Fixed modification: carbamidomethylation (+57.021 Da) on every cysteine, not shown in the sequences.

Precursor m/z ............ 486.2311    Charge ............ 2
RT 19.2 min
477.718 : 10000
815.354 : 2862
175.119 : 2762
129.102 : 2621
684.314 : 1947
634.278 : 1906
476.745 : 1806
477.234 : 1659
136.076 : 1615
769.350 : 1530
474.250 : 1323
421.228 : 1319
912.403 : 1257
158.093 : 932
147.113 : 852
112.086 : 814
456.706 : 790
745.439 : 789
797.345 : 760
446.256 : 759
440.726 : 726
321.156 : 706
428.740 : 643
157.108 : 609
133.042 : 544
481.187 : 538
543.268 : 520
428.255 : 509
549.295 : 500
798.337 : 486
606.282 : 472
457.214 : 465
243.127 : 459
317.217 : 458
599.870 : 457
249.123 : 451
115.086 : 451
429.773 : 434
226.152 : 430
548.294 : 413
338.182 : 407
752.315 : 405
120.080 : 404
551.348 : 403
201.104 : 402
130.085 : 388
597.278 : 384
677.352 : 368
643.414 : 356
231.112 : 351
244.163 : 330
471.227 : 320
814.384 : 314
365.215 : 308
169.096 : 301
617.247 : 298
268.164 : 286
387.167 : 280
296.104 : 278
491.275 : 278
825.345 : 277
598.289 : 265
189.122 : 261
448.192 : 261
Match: RMSVCYR, probability 99%
Modified residues: only the fixed ones | Formula: C39H66N14O11S2 | Intensity explained: 55% | Cleavages seen: 6 of 6 | Residues whose order the peaks leave open: none
Matched peaks: prec-NH3++ (477.718), y6 (815.354), y1 (175.119), y5 (684.314), b5 (634.278), Imm-Y (136.076), a6 (769.350), b4 (474.250), y1-NH3 (158.093), Imm-R-NH3 (112.086), b6 (797.345), a4 (446.256), y2-NH3 (321.156), y1-H2O (157.108), Imm-C(cam) (133.042), y3-NH3 (481.187), a5 (606.282), y2 (338.182), y4 (597.278), b5-NH3 (617.247)

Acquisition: Sample conditions: run type: standard. Method used for fragmentation: HCD. The peptides are synthetic standards.